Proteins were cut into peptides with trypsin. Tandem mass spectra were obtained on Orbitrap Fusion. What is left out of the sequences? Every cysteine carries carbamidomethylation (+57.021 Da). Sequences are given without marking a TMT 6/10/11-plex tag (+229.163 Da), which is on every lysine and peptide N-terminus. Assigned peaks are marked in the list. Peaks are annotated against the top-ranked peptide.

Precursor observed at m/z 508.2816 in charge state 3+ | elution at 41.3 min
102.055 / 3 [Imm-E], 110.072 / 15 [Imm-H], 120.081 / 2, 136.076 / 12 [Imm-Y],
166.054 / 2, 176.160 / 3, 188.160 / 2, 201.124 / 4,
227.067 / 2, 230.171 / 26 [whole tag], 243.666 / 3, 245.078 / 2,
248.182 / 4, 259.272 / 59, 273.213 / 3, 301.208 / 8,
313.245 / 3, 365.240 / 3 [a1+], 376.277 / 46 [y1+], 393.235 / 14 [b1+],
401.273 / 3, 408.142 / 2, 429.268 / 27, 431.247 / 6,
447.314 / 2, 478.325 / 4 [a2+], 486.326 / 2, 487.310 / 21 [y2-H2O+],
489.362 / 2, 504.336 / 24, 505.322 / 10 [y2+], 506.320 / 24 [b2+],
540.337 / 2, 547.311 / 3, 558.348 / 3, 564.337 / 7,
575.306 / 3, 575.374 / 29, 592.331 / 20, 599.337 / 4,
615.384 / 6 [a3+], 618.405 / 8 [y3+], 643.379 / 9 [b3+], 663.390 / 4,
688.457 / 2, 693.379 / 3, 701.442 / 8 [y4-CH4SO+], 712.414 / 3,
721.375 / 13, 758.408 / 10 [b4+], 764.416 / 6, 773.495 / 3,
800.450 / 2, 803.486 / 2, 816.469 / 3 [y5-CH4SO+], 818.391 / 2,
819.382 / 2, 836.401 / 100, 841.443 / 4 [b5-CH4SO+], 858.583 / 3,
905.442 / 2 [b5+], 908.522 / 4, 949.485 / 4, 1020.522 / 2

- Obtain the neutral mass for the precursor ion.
  The value is 1521.823 Da, the product of (m/z − 1.00728) and 3.

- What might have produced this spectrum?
  1. YLHN(+0.98)M(+15.99)IEK - 0.99

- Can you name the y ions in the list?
  y1, y2 and y3.

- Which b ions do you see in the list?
  b1, b2, b3, b4 and b5.